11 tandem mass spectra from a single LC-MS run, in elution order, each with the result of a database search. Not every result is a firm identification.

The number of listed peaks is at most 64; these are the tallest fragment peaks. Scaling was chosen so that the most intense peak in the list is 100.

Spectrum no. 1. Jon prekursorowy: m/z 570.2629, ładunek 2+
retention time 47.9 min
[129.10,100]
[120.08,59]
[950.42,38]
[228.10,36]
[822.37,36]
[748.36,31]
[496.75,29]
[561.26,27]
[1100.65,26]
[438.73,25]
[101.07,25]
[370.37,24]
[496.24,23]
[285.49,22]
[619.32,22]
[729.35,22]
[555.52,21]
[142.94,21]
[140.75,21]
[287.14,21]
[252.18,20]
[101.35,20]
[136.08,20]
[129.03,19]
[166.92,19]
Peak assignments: y5 at 561.26, y8 at 822.37, y10 at 950.42, b3-H2O at 228.10, immonium F at 120.08
Top candidate: TSGAGGFEEGAR via the M+1 peak (confidence 90%)
Share of listed intensity explained: 27%
Bonds covered: 3 of 11
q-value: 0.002
Protein's organism: Physcomitrium patens
Order not shown by the fragments: T1-S2, G3-A4, G5-F7, E8-R12

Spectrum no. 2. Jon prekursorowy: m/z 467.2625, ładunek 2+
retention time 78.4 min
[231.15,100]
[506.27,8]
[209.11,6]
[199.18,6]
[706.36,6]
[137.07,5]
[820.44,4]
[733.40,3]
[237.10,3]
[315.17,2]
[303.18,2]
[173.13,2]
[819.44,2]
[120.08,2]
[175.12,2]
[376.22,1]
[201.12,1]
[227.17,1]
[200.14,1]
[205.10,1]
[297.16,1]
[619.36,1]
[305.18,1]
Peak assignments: y1 at 175.12, y4 at 506.27, y5 at 619.36, y6 at 733.40, y7 at 820.44, b2 at 201.12, b3 at 315.17, b3-H2O at 297.16, a2 at 173.13
Top candidate: LSNLPAYR (confidence 99%)
Share of listed intensity explained: 15%
Bonds covered: 5 of 7
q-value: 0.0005
Order not shown by the fragments: P5-Y7

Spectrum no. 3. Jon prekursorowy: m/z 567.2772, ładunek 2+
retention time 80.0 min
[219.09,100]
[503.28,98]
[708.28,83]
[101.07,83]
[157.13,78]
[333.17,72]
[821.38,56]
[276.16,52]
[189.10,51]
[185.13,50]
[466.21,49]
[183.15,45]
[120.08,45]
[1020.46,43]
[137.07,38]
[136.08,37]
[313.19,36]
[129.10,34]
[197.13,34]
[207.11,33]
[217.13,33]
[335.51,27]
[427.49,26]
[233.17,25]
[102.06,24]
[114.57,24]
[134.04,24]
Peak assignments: y2 at 276.16, y6 at 708.28, y7 at 821.38, y9 at 1020.46, b2 at 185.13, b3 at 313.19, y1-H2O at 129.10, y8-H2O++ at 466.21, a2 at 157.13, immonium Q at 101.07, immonium E at 102.06
Top candidate: IAQLGEMDEK (confidence 99%)
Share of listed intensity explained: 45%
Bonds covered: 5 of 9
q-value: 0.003
Protein's organism: Physcomitrium patens
Order not shown by the fragments: G5-D8, E9-K10

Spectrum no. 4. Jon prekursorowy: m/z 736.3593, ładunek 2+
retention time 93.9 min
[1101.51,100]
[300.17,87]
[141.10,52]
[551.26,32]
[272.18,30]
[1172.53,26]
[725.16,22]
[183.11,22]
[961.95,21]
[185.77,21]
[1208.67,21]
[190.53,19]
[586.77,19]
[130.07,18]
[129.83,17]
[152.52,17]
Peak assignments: y11 at 1101.51, y11++ at 551.26, y12 at 1172.53, y12++ at 586.77, b2 at 300.17, a2 at 272.18
Top candidate: LWAPSSGPEESPSK (confidence 60%); other (confidence 40%)

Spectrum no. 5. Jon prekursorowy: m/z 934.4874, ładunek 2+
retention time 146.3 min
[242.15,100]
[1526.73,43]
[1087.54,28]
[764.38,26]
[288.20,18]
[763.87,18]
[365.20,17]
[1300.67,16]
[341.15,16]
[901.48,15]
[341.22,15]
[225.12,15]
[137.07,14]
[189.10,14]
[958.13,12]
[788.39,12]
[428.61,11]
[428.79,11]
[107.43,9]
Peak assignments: y2 at 288.20, y6 at 788.39, y7 at 901.48, y9 at 1087.54, y11 at 1300.67, y13 at 1526.73, y13++ at 763.87, b2 at 242.15, b3 at 341.22, b2-NH3 at 225.12
Top candidate: LQVPENVADLEQQDLR via the M+1 peak (confidence 90%)
Share of listed intensity explained: 68%
Bonds covered: 7 of 15
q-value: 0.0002
Protein's organism: Physcomitrium patens
Order not shown by the fragments: L1-Q2, P4-E5, N6-V7, A8-D9, E11-D14, L15-R16

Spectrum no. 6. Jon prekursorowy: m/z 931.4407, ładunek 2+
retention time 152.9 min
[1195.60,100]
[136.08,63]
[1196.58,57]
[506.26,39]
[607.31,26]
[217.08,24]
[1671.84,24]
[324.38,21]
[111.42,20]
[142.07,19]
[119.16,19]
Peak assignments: y4 at 506.26, y5 at 607.31, y11 at 1195.60, b2 at 217.08, immonium Y at 136.08
Top candidate: DTSYAQPSGISFTPDFK via the M+1 peak (confidence 90%)
Share of listed intensity explained: 61%
Bonds covered: 4 of 16
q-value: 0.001
Protein's organism: Physcomitrium patens
Order not shown by the fragments: D1-T2, S3-Q6, P7-F12, P14-K17

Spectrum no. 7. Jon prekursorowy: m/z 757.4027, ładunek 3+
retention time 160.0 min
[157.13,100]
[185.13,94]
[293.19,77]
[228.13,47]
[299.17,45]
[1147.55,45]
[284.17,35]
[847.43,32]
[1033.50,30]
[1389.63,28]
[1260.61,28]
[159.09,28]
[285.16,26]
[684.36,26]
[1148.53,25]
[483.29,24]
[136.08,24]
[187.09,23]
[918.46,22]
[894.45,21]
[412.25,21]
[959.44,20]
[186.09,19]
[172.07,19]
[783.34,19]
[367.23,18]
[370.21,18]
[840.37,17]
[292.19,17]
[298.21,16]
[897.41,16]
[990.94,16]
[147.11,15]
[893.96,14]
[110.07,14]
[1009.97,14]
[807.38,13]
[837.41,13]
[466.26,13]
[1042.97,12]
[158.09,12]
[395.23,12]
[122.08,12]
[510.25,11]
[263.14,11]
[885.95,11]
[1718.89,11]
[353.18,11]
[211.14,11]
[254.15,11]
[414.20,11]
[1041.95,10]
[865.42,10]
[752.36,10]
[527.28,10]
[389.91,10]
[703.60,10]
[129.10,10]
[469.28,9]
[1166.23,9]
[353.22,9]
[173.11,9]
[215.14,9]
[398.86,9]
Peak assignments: y1 at 147.11, y2 at 284.17, y5++ at 299.17, y6 at 684.36, y7 at 847.43, y8 at 918.46, y9 at 1033.50, y10 at 1147.55, y11 at 1260.61, y15++ at 837.41, y16++ at 893.96, b2 at 185.13, b3 at 298.21, b4 at 412.25, b5 at 483.29, y1-H2O at 129.10, b4-NH3 at 395.23, b5-NH3 at 466.26, a2 at 157.13, int(NA-CO) at 158.09, int(GN) at 172.07, int(NA) at 186.09, int(LN) at 228.13, int(IGN) at 285.16, int(GNLE) at 414.20, immonium H at 110.07, immonium Y at 136.08
Top candidate: ALLNAIGNLELNDAYSEALHK via the M+1 peak (confidence 99%)
Share of listed intensity explained: 57%
Bonds covered: 14 of 20
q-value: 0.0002
Protein's organism: Physcomitrium patens
Order not shown by the fragments: A1-L2, G7-E10, E17-L19

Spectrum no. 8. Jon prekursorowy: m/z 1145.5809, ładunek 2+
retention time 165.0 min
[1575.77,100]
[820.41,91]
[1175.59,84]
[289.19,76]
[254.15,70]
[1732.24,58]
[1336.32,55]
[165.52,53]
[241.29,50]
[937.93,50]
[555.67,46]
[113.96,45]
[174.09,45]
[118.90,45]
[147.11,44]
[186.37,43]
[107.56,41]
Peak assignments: y1 at 147.11, y3 at 289.19, y8 at 820.41, y11 at 1175.59, y15 at 1575.77, b3-H2O at 254.15
Top candidate: VTALEAESEALNQLSTDDLAAK via the M+1 peak (confidence 60%); other (confidence 40%)

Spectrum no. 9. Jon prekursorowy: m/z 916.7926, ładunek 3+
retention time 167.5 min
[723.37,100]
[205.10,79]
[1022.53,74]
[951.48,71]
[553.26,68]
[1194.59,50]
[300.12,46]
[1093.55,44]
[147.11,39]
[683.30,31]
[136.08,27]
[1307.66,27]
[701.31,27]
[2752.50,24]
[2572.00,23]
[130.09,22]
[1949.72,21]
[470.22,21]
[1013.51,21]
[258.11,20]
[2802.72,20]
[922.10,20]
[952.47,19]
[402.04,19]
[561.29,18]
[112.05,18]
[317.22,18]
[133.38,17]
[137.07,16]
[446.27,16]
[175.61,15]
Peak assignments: y1 at 147.11, y3 at 317.22, y4 at 446.27, y8 at 951.48, y9 at 1022.53, y10 at 1093.55, y11 at 1194.59, y12 at 1307.66, y20++ at 1013.51, b5 at 470.22, b8 at 723.37, y1-NH3 at 130.09, int(PDS) at 300.12, int(PDSPGV) at 553.26, immonium Y at 136.08
Top candidate: GLPDSPGVPSSSTASTLTAAYNDLEAVK (confidence 90%)
Share of listed intensity explained: 62%
Bonds covered: 10 of 27
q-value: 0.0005
Order not shown by the fragments: G1-S5, P6-V8, P9-T16, Y21-L24, A26-V27

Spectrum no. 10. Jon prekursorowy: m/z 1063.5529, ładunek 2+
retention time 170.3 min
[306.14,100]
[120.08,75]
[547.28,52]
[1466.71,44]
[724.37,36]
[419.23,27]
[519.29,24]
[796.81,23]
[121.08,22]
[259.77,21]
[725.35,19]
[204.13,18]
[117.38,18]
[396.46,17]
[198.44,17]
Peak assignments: y14 at 1466.71, b3 at 306.14, b4 at 419.23, b5 at 547.28, a5 at 519.29, immonium F at 120.08
Top candidate: TGFIQIGTDGGLLEKPMYVS (confidence 90%)
Share of listed intensity explained: 63%
Bonds covered: 4 of 19
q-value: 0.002
Protein's organism: Physcomitrium patens
Order not shown by the fragments: T1-F3, G7-S20

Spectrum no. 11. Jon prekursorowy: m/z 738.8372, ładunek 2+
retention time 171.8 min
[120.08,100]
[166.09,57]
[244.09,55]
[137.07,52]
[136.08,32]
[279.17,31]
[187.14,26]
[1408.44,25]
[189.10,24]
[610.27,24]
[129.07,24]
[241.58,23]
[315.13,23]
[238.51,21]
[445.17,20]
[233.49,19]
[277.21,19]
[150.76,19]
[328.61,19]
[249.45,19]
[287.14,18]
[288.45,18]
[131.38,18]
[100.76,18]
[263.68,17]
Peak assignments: y1 at 166.09, y2 at 279.17, b2 at 129.07, b3 at 244.09, b4 at 315.13, a4 at 287.14, immonium F at 120.08, immonium Y at 136.08
Top candidate: AGDATYFADQGTLF (confidence 85%); other (confidence 15%)
Share of listed intensity explained: 47%
Bonds covered: 5 of 13
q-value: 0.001
Order not shown by the fragments: A1-G2, T5-T12

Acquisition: The specimen is from Physcomitrium patens. The study asks how loss of the plastid/mitochondrial glutathione reductase GR1 affects the moss proteome and redox balance. Wild-type background (redox sensor line) and gr1 knockout protonema were metabolically labelled with 15N and mixed, under low light or after 1 h of high light, with one label swap per light condition. Experimental condition: material: protonema; treatment: low light; mixed genotypes: wild type background (plastid roGFP2 sensor line) and gr1 knockout. The proteins had been digested by trypsin. The instrument in this experiment was Q Exactive; ions were fragmented by HCD.